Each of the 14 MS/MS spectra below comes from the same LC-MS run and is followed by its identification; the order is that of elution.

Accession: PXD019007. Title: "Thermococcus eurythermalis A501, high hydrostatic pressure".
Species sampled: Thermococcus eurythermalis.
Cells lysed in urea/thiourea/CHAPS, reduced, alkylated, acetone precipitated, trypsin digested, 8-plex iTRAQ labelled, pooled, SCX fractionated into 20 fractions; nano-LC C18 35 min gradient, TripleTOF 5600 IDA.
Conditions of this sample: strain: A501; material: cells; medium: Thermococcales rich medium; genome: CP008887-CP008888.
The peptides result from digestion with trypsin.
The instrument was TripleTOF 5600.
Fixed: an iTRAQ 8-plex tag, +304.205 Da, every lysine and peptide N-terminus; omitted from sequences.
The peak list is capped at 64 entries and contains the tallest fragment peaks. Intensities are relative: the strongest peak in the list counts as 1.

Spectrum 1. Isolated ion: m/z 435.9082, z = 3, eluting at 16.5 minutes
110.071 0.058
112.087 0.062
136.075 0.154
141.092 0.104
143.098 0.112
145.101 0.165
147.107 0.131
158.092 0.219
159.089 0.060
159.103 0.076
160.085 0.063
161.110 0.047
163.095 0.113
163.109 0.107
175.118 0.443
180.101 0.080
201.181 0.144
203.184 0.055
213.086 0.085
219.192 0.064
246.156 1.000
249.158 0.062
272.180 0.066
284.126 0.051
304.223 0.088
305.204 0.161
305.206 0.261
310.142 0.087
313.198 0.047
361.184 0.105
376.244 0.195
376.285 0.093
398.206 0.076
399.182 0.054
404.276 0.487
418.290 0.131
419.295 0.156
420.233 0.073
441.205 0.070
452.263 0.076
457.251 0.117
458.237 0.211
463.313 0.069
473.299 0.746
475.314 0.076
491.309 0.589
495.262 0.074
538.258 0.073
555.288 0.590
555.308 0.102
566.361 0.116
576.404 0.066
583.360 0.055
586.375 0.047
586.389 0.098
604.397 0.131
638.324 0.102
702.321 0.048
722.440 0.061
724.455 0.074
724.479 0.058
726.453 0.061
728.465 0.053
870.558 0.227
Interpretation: VSIM(ox)PPDAR
P(correct): 99%
Calculated monoisotopic mass: 1304.7065 Da; Precursor neutral mass: 1304.703 Da
Fragment annotation: Imm-R-NH3 (112.087); y(1)-NH3 (158.092); y(1) (175.118); internal PD (213.086); y(2) (246.156); internal PDA (284.126); y(3) (361.184); a(1) (376.285); b(1) (404.276); y(4)-NH3 (441.205); y(4) (458.237); a(2) (463.313); b(2)-H2O (473.299); b(2) (491.309); y(5)-NH3 (538.258); y(5) (555.288); a(3) (576.404); b(3)-H2O (586.389); b(3) (604.397); y(6)-CH4SO (638.324); y(6) (702.321)

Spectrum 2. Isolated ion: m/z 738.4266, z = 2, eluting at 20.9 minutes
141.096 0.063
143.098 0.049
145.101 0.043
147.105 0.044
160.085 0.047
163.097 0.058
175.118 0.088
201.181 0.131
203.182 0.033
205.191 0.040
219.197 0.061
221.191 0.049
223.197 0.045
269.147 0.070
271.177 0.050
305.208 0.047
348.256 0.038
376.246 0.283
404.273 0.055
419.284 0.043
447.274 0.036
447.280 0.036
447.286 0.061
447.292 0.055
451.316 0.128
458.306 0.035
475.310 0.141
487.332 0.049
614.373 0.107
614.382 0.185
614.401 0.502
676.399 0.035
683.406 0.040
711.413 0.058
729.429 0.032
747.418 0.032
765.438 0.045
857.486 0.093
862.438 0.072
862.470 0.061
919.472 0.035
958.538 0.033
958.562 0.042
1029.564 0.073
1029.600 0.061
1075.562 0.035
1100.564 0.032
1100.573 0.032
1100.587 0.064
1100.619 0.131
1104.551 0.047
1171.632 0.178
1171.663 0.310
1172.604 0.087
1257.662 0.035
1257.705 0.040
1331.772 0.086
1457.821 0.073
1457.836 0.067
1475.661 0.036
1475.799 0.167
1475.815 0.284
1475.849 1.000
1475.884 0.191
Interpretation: AAATGADGVGLLR
P(correct): 99%
Calculated monoisotopic mass: 1474.8410 Da; Precursor neutral mass: 1474.839 Da
Fragment annotation: y(1) (175.118); y(2)-NH3 (271.177); a(1) (348.256); b(1) (376.246); a(2) (419.284); b(2) (447.286); y(4) (458.306); y(6) (614.401); b(5) (676.399); y(7)-H2O (711.413); y(7) (729.429); b(6) (747.418); y(9) (857.486); b(7) (862.470); b(8) (919.472); y(10) (958.538); y(11) (1029.564); b(10) (1075.562); y(12) (1100.619); p (1475.849)

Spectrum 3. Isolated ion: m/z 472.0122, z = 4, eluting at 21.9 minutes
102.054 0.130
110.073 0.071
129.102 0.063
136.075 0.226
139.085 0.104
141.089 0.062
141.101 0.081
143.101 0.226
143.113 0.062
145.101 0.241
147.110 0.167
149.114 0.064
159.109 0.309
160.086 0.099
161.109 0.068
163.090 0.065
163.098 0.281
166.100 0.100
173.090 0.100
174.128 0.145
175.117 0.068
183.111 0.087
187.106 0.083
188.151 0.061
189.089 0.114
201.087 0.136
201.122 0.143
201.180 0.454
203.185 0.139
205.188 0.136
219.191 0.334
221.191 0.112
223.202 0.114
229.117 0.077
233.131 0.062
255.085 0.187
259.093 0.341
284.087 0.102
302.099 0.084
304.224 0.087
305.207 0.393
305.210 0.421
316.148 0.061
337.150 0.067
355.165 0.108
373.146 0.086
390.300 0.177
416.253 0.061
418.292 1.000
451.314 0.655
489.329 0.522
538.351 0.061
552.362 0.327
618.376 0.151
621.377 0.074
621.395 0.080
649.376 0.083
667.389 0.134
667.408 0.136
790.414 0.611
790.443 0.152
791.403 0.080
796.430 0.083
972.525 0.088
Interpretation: IAEGDLSVEDTK
P(correct): 99%
Calculated monoisotopic mass: 1884.0301 Da; Precursor neutral mass: 1884.020 Da
Fragment annotation: Imm-E (102.054); cleaved tag (305.210); internal DLS (316.148); a(1) (390.300); b(1) (418.292); y(1) (451.314); b(2) (489.329); y(2) (552.362); b(3) (618.376); y(3)-H2O (649.376); y(3) (667.389); b(5) (790.414); y(4) (796.430); b(7)-H2O (972.525)

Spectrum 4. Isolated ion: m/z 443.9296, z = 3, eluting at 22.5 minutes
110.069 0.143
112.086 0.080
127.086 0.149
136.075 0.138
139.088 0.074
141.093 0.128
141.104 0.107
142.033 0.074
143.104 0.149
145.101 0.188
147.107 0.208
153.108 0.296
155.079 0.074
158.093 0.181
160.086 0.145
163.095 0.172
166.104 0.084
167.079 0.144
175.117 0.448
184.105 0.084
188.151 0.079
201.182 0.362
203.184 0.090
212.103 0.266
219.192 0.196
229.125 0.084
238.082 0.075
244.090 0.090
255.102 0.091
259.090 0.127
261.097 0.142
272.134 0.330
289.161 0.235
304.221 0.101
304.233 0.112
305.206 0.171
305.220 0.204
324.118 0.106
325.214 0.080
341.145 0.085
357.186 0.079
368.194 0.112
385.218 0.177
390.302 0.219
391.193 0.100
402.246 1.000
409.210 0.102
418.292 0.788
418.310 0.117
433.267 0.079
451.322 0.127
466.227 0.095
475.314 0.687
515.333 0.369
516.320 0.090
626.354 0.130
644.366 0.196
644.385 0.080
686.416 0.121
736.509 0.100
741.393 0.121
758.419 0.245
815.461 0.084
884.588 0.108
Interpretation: LGPNEILNR
P(correct): 99%
Calculated monoisotopic mass: 1328.7719 Da; Precursor neutral mass: 1328.767 Da
Fragment annotation: Imm-R-NH3 (112.086); y(1)-NH3 (158.093); y(1) (175.117); internal PN (212.103); internal NE (244.090); y(2)-NH3 (272.134); y(2) (289.161); internal PNE (341.145); y(3)-NH3 (385.218); a(1) (390.302); y(3) (402.246); b(1) (418.292); b(2) (475.314); y(4) (515.333); y(5)-H2O (626.354); y(5) (644.366); b(4) (686.416); y(6)-NH3 (741.393); y(6) (758.419); b(5) (815.461)

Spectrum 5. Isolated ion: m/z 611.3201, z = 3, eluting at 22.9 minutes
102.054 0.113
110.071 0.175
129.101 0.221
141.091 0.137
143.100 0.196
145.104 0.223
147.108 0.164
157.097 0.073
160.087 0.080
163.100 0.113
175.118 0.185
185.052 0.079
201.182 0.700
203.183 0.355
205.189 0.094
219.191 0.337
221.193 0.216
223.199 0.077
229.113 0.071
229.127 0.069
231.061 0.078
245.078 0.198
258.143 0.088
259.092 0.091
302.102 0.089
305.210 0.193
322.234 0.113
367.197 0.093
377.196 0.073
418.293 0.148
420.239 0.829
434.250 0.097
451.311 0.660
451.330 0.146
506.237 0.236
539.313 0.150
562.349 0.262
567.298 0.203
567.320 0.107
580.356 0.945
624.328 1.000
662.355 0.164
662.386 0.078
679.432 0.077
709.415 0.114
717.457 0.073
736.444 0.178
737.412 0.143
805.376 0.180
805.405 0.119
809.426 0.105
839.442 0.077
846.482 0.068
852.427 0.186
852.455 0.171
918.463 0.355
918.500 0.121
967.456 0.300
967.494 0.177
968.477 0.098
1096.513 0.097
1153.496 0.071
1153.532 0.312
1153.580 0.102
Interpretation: DFGLDDEGVEK
P(correct): 99%
Calculated monoisotopic mass: 1830.9461 Da; Precursor neutral mass: 1830.938 Da
Fragment annotation: Imm-E (102.054); internal GV-CO (129.101); internal GV (157.097); internal DD (231.061); internal DE (245.078); cleaved tag (305.210); b(1) (420.239); y(1) (451.311); a(2) (539.313); y(2)-H2O (562.349); b(2) (567.298); y(2) (580.356); b(3) (624.328); y(3)-NH3 (662.386); y(3) (679.432); a(4) (709.415); y(4) (736.444); b(4) (737.412); b(5) (852.427); b(6) (967.456); b(7) (1096.513); b(8) (1153.532)

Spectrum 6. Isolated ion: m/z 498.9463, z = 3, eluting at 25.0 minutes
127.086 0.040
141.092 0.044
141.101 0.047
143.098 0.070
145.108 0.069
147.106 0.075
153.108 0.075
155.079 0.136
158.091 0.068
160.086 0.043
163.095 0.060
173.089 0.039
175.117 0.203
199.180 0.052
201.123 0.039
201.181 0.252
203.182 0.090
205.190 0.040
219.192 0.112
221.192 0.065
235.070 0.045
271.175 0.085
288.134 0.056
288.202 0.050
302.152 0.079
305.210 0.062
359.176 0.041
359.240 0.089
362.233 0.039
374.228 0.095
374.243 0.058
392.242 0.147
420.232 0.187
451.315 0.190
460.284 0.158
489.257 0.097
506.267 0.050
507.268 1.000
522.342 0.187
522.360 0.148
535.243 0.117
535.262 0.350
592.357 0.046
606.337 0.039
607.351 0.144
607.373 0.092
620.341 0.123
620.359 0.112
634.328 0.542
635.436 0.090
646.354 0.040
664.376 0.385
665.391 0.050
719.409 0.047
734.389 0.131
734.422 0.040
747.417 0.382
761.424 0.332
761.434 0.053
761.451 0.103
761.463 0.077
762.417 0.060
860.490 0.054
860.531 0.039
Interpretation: SDLNPGFTALR
P(correct): 90%
Calculated monoisotopic mass: 1493.8145 Da; Precursor neutral mass: 1493.817 Da
Fragment annotation: y(1)-NH3 (158.091); y(1) (175.117); y(2)-NH3 (271.175); y(2) (288.202); cleaved tag (305.210); y(3) (359.240); b(1) (392.242); y(4) (460.284); b(2)-H2O (489.257); b(2) (507.268); a(3) (592.357); y(5) (607.351); b(3) (620.359); y(6)-H2O (646.354); y(6) (664.376); b(4) (734.389); y(7) (761.434)

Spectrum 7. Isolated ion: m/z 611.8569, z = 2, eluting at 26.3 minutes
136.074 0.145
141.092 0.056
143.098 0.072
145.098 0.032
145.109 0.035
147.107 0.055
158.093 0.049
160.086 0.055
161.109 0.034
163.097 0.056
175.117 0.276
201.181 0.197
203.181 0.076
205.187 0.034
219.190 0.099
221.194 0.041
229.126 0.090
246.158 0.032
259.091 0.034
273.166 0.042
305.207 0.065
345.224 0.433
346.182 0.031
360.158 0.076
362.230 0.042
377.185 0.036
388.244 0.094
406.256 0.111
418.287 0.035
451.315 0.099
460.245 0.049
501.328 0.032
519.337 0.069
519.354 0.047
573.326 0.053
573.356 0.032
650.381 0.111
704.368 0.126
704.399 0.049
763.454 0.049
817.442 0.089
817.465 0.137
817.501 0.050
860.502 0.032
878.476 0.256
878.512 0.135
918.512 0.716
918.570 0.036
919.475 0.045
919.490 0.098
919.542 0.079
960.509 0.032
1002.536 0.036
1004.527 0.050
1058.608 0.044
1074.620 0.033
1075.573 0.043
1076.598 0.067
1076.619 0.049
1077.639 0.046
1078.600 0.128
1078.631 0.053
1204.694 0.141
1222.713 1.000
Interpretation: TLMLDVAR
P(correct): 99%
Calculated monoisotopic mass: 1221.7058 Da; Precursor neutral mass: 1221.699 Da
Fragment annotation: y(1)-NH3 (158.093); y(1) (175.117); y(2)-NH3 (229.126); y(2) (246.158); y(3) (345.224); internal MLD (360.158); b(1) (406.256); y(4) (460.245); b(2)-H2O (501.328); b(2) (519.337); y(5) (573.326); b(3) (650.381); y(6) (704.368); b(4) (763.454); y(7) (817.465); b(5)-H2O (860.502); b(5) (878.512)

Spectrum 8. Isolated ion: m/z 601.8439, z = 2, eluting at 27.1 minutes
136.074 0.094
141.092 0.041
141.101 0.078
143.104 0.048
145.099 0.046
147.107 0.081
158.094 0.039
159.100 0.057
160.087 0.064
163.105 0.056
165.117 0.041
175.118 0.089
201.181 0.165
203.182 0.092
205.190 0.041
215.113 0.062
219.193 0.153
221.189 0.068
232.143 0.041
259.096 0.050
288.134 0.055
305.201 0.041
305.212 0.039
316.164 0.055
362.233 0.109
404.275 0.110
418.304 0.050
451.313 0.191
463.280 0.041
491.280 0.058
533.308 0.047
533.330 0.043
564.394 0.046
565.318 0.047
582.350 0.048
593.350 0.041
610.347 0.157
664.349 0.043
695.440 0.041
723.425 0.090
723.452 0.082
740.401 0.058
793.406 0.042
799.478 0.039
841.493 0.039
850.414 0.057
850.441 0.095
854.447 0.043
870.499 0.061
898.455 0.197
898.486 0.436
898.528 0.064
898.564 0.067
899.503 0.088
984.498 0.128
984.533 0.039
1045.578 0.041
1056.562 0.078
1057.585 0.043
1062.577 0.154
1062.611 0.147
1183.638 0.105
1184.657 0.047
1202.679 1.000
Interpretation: GTFLFTGR
P(correct): 99%
Calculated monoisotopic mass: 1201.6762 Da; Precursor neutral mass: 1201.673 Da
Fragment annotation: y(1)-NH3 (158.094); y(1) (175.118); y(2)-NH3 (215.113); cleaved tag (305.212); b(1) (362.233); b(2) (463.280); a(3) (582.350); b(3) (610.347); a(4) (695.440); b(4) (723.425); y(6) (740.401); b(5) (870.499); p (1202.679)

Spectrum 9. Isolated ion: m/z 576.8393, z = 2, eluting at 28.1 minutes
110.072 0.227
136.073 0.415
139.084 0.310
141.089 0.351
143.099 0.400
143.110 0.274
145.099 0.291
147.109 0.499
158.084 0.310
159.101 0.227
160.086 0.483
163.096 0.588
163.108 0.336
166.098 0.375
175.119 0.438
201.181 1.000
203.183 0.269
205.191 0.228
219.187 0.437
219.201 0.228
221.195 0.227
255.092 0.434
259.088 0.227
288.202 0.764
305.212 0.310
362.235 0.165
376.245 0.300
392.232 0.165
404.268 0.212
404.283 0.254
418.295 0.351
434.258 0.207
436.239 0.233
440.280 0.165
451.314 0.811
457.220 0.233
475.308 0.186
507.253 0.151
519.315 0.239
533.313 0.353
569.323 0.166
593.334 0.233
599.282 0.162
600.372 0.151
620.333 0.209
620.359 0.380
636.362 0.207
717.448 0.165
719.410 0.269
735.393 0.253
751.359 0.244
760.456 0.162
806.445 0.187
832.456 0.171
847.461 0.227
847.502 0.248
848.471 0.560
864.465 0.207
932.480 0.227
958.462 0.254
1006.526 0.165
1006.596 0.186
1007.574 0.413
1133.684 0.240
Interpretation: LDIANFR
P(correct): 90%
Calculated monoisotopic mass: 1151.6606 Da; Precursor neutral mass: 1151.664 Da
Fragment annotation: y(1) (175.119); cleaved tag (305.212); b(1) (418.295); y(3) (436.239); b(2) (533.313); y(5) (620.359); b(4) (717.448); y(6) (735.393)

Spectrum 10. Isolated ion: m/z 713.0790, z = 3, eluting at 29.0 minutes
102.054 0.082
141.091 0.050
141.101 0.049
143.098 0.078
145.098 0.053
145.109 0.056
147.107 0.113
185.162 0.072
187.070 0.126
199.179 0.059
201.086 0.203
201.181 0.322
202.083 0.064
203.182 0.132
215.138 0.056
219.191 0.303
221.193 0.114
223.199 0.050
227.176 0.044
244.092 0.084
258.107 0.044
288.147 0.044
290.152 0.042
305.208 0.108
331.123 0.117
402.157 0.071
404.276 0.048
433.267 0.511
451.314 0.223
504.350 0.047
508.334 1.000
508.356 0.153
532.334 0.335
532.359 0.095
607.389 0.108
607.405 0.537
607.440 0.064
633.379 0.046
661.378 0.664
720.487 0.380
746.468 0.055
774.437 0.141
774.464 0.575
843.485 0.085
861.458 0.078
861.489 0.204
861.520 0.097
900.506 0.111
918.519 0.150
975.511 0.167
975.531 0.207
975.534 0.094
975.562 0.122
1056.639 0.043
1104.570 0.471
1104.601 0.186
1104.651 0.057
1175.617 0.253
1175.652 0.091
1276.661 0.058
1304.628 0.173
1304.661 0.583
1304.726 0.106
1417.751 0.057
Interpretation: QVEISGGEAEILVGK
P(correct): 99%
Calculated monoisotopic mass: 2136.2252 Da; Precursor neutral mass: 2136.215 Da
Fragment annotation: Imm-E (102.054); internal GE (187.070); internal EA (201.086); internal SGG (202.083); internal GGE (244.092); internal GEA (258.107); cleaved tag (305.208); internal SGGE (331.123); b(1) (433.267); y(1) (451.314); a(2) (504.350); y(2) (508.334); b(2) (532.334); y(3) (607.405); a(3) (633.379); b(3) (661.378); y(4) (720.487); a(4) (746.468); b(4) (774.464); b(5)-H2O (843.485); b(5) (861.489); b(6)-H2O (900.506); b(6) (918.519); b(7) (975.534); b(8) (1104.570); b(9) (1175.617); a(10) (1276.661); b(10) (1304.661); b(11) (1417.751)

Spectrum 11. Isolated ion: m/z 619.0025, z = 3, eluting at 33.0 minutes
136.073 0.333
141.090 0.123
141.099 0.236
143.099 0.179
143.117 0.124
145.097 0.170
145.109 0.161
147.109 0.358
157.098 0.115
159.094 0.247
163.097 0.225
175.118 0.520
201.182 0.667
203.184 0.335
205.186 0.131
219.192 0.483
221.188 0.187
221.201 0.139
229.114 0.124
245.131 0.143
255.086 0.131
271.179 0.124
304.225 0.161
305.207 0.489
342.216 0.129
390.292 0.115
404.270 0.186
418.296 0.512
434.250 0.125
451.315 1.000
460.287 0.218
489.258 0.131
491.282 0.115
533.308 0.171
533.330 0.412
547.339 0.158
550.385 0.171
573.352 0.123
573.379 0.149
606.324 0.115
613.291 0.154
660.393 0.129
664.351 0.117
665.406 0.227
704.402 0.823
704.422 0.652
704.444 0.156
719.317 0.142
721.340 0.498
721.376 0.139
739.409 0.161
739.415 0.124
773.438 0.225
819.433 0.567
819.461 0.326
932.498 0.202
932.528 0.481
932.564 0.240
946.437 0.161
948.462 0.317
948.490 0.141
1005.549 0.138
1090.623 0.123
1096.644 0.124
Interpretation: WDDIGGLEDVK
P(correct): 99%
Calculated monoisotopic mass: 1853.9985 Da; Precursor neutral mass: 1853.986 Da
Fragment annotation: Imm-W (159.094); y(1) (451.315); b(1) (491.282); y(2) (550.385); b(2) (606.324); y(3) (665.406); b(3) (721.340); b(6) (948.462)

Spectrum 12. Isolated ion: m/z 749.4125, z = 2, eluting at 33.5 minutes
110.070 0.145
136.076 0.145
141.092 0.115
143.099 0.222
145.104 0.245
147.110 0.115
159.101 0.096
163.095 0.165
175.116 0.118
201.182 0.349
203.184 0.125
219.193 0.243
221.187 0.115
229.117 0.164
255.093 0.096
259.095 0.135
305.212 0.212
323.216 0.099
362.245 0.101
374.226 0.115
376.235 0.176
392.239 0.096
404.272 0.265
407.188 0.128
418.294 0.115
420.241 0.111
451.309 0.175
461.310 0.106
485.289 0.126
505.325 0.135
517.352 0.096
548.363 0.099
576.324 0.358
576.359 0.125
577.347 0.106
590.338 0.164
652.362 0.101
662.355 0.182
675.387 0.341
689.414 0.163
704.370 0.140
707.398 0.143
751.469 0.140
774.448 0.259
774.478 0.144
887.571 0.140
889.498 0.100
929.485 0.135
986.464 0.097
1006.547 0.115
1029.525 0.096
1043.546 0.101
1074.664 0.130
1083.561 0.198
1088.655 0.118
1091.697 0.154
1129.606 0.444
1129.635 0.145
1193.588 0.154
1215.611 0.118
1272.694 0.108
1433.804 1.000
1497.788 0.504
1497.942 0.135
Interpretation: SLAMLEGLGM(ox)R
P(correct): 90%
Calculated monoisotopic mass: 1496.7998 Da; Precursor neutral mass: 1496.810 Da
Fragment annotation: y(1) (175.116); b(1) (392.239); b(2) (505.325); a(3) (548.363); b(3) (576.359); b(4) (707.398); b(7) (1006.547); p (1497.788)

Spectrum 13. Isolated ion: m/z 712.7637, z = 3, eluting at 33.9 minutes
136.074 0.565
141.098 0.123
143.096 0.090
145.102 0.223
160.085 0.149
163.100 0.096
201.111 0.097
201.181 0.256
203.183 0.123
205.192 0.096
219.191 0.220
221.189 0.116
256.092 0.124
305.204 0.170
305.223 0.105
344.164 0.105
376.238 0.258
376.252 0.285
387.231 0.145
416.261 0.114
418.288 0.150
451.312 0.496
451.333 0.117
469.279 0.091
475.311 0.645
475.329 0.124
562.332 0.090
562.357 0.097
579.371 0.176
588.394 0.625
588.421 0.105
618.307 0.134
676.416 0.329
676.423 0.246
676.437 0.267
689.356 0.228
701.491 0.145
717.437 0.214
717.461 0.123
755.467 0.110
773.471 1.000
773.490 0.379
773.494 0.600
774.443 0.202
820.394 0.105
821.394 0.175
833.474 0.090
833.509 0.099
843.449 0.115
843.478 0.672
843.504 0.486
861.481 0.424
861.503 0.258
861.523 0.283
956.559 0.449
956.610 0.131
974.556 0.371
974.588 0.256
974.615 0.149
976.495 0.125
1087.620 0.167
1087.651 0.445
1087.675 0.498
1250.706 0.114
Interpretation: AVIEGSILYLPPQK
P(correct): 99%
Calculated monoisotopic mass: 2135.2816 Da; Precursor neutral mass: 2135.269 Da
Fragment annotation: Imm-Y (136.074); b(1) (376.252); y(1) (451.312); b(2) (475.311); y(2)-NH3 (562.357); y(2) (579.371); b(3) (588.394); y(3) (676.423); b(4) (717.437); y(4)-H2O (755.467); y(4) (773.490); b(6)-H2O (843.478); b(6) (861.503); b(7)-H2O (956.559); b(7) (974.588); b(8) (1087.675); b(9) (1250.706)

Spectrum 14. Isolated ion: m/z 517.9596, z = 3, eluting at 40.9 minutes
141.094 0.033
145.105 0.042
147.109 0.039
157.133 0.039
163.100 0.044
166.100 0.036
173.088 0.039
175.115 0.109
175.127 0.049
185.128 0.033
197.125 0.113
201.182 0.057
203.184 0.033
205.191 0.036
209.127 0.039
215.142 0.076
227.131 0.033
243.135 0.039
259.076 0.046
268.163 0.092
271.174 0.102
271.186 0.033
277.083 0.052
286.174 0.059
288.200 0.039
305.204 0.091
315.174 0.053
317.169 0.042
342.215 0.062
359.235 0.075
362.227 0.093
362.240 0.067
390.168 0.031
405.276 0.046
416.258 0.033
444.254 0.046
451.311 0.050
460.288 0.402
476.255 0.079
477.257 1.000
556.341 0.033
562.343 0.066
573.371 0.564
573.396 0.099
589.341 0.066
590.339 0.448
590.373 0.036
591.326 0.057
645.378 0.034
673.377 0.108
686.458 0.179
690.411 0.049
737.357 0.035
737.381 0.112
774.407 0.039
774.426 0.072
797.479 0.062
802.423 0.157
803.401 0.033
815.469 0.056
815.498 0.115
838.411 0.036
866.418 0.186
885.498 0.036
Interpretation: GDLM(ox)EIITALR
P(correct): 99%
Calculated monoisotopic mass: 1550.8645 Da; Precursor neutral mass: 1550.857 Da
Fragment annotation: internal AL-CO (157.133); y(1) (175.115); internal AL (185.128); internal EI (243.135); internal ITA-H2O (268.163); y(2)-NH3 (271.174); internal M(ox)E (277.083); internal ITA (286.174); y(2) (288.200); y(3)-NH3 (342.215); y(3) (359.235); b(1) (362.240); internal LM(ox)E (390.168); y(4) (460.288); b(2) (477.257); y(5)-NH3 (556.341); a(3) (562.343); y(5) (573.371); b(3) (590.339); b(4)-CH4SO (673.377); y(6) (686.458); b(4) (737.381); y(7)-H2O (797.479); b(5)-CH4SO (802.423); y(7) (815.498); b(5) (866.418)